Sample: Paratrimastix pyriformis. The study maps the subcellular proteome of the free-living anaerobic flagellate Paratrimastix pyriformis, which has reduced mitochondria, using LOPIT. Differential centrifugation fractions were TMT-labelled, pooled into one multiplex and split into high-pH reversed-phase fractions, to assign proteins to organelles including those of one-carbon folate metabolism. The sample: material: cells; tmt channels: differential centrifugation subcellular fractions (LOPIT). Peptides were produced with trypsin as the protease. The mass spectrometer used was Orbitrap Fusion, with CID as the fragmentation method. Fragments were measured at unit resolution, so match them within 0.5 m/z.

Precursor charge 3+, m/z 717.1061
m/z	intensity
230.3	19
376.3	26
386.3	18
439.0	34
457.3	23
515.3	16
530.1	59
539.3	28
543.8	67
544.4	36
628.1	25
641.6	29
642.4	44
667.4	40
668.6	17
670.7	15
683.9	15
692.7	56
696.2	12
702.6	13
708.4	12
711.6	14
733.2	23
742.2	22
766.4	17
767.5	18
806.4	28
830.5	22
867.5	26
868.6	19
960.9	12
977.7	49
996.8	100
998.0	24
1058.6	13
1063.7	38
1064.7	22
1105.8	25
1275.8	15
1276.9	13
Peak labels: 543.8: b6 2+; 692.7: b9 2+; 642.4: b8 2+; 667.4: y3; 1063.7: y7; 439.0: b4 2+; 539.3: y2; 806.4: b11 2+; 867.5: y5; 376.3: y1; 733.2: b10-H2O 2+; 1064.7: y7 isotope; 742.2: b10 2+; 766.4: y4
Match: [TMT6plex]-GTMK[TMT6plex]PLPVTVQYK[TMT6plex] (99%)
Modifications: a TMT 6/10/11-plex tag on the N-terminus, a TMT 6/10/11-plex tag on K4 and a TMT 6/10/11-plex tag on K13
Elemental formula: C91[13C]12H172N19[15N]3O24S
Matched intensity: 43%
Bonds covered: 7 of 12
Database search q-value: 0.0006
Source protein: Translocon-associated protein subunit beta (PAPYR_460, A0ABQ8UXJ0)
Residues: 118-130
Precursor neutral mass: 2148.296 Da
Termini: one end was not made by the enzyme
Order not fixed by the main ion series: G1-K4, P5-L6, P7-V8